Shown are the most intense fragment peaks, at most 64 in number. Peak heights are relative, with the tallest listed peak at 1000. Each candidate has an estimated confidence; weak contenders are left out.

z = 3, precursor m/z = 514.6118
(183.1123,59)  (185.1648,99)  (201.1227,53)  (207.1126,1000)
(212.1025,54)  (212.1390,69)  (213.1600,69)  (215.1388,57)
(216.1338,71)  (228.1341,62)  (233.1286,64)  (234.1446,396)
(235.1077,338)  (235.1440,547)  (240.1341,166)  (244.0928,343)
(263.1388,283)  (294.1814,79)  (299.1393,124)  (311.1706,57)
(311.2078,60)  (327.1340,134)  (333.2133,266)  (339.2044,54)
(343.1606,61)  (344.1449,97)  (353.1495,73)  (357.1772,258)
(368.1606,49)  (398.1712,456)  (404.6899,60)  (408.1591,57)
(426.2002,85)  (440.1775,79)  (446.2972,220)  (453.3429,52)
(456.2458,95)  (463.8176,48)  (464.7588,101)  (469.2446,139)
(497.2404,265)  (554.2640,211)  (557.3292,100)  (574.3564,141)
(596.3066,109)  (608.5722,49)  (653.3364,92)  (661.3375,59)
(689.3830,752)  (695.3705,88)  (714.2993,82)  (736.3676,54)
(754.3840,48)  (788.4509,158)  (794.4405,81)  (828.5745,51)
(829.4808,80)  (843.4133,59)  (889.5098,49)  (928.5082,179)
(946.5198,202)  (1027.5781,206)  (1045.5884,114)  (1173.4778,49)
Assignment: AYYVVGTVDQLVSK
Estimated confidence: near certain, 99%
Chemical formula: C71H112N16O22; Monoisotopic mass: 1540.8137 Da; Mass error: -0.1 ppm; Bonds covered: 10 of 13; Observed mass: 1540.814 Da
Fragment ions:
(183.1123,59) [internal TV-H2O]  (185.1648,99) [internal LV-CO]  (201.1227,53) [internal TV]  (207.1126,1000) [a2+]
(212.1025,54) [unassigned]  (212.1390,69) [unassigned]  (213.1600,69) [internal LV]  (215.1388,57) [y4-NH3++]
(216.1338,71) [y2-H2O+]  (228.1341,62) [unassigned]  (233.1286,64) [unassigned]  (234.1446,396) [y2+]
(235.1077,338) [b2+]  (235.1440,547) [internal YV-CO]  (240.1341,166) [unassigned]  (244.0928,343) [internal DQ]
(263.1388,283) [internal YV]  (294.1814,79) [unassigned]  (299.1393,124) [internal YY-CO]  (311.1706,57) [unassigned]
(311.2078,60) [unassigned]  (327.1340,134) [internal YY]  (333.2133,266) [y3+]  (339.2044,54) [unassigned]
(343.1606,61) [internal VDQ]  (344.1449,97) [unassigned]  (353.1495,73) [unassigned]  (357.1772,258) [internal DQL]
(368.1606,49) [unassigned]  (398.1712,456) [b3+]  (404.6899,60) [unassigned]  (408.1591,57) [unassigned]
(426.2002,85) [internal YYV]  (440.1775,79) [unassigned]  (446.2972,220) [y4+]  (453.3429,52) [unassigned]
(456.2458,95) [internal VDQL]  (463.8176,48) [unassigned]  (464.7588,101) [y9-H2O++]  (469.2446,139) [a4+]
(497.2404,265) [b4+]  (554.2640,211) [unassigned]  (557.3292,100) [y5-NH3+]  (574.3564,141) [y5+]
(596.3066,109) [b5+]  (608.5722,49) [unassigned]  (653.3364,92) [unassigned]  (661.3375,59) [unassigned]
(689.3830,752) [y6+]  (695.3705,88) [unassigned]  (714.2993,82) [unassigned]  (736.3676,54) [b7-H2O+]
(754.3840,48) [b7+]  (788.4509,158) [y7+]  (794.4405,81) [unassigned]  (828.5745,51) [unassigned]
(829.4808,80) [unassigned]  (843.4133,59) [unassigned]  (889.5098,49) [unassigned]  (928.5082,179) [y9-H2O+]
(946.5198,202) [y9+]  (1027.5781,206) [y10-H2O+]  (1045.5884,114) [y10+]  (1173.4778,49) [unassigned]

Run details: The sample analysed here came from Chlorobaculum tepidum TLS. Sample details: material: extracellular sulfur globules; time: 40 hours post incubation. Digestion enzyme: trypsin. How were the ions fragmented? By HCD.